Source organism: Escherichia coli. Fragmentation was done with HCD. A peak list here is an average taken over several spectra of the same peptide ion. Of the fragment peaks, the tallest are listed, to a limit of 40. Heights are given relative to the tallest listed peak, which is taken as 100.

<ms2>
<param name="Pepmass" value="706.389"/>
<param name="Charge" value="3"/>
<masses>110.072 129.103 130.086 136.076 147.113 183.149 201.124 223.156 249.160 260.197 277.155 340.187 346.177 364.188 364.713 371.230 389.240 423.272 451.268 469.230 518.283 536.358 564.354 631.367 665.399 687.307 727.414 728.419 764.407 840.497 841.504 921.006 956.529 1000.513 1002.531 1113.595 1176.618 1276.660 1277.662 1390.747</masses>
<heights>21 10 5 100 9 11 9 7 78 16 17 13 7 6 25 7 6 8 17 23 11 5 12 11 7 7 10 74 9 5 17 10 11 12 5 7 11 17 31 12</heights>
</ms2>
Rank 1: LYSLLHLTGYDLPLEELK, 99%
PTMs: none | Elemental formula: C100H157N21O29 | Explained intensity: 89% | Bond coverage: 15 of 17 | From protein: Transketolase 2 (tktB, P33570) | Position in protein: 70-87 | Order not fixed by the main ion series: G9-Y10
Marked peaks:
imm(Y) 136.076
a2 249.160
y6 728.419
y11 1277.662
y6²⁺ 364.713
PLEE internal 469.230
imm(H) 110.072
y7 841.504
b11 1276.660
b2 277.155
SLLH internal 451.268
y2 260.197
PLE internal 340.187
y12 1390.747
y10 1176.618
y8 956.529
y4 518.283
y5 631.367
y16²⁺ 921.006
b6 727.414
y1-H2O 129.103
y1 147.113
y13²⁺ 764.407
SL internal 201.124
b3-H2O 346.177
y3-H2O 371.230
b3 364.188
y3 389.240
y17²⁺ 1002.531
y1-NH3 130.086
b7 840.497